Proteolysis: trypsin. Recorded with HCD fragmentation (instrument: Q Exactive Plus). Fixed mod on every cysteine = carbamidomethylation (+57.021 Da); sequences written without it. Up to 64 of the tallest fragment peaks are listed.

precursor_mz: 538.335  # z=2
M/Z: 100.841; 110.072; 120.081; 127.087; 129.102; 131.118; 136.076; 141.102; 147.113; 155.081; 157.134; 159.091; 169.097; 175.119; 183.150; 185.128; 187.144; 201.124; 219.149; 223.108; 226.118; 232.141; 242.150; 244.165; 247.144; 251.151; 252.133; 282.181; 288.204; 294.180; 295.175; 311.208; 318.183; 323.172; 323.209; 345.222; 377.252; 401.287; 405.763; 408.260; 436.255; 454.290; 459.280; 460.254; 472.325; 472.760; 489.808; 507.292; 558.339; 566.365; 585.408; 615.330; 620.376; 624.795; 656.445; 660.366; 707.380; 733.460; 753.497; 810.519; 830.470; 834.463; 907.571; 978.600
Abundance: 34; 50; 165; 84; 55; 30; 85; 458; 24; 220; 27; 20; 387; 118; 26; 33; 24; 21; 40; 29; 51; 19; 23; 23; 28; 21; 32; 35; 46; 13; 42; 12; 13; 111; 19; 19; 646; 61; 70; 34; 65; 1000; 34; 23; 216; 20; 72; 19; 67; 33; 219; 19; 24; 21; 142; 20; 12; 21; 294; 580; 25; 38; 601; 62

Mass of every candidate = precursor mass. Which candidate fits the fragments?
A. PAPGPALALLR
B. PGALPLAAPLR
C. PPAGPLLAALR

A: PAPGPALALLR. Looking at matched b and y ions, we get 16 for A, 8 for B and 10 for C.

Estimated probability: 0.99
Fragment annotation: 127.087 (internal PG-CO) | 141.102 (a2) | 155.081 (internal PG) | 157.134 (internal AL-CO) | 169.097 (b2) | 175.119 (y1) | 185.128 (internal AL) | 226.118 (internal APG) | 252.133 (internal PGP) | 282.181 (internal PAL) | 288.204 (y2) | 295.175 (a4) | 323.172 (b4) | 377.252 (y7^2) | 401.287 (y3) | 405.763 (y8^2) | 436.255 (internal PGPAL) | 454.290 (y9^2) | 472.325 (y4) | 489.808 (y10^2) | 507.292 (internal PGPALA) | 585.408 (y5) | 656.445 (y6) | 753.497 (y7) | 810.519 (y8) | 907.571 (y9) | 978.600 (y10)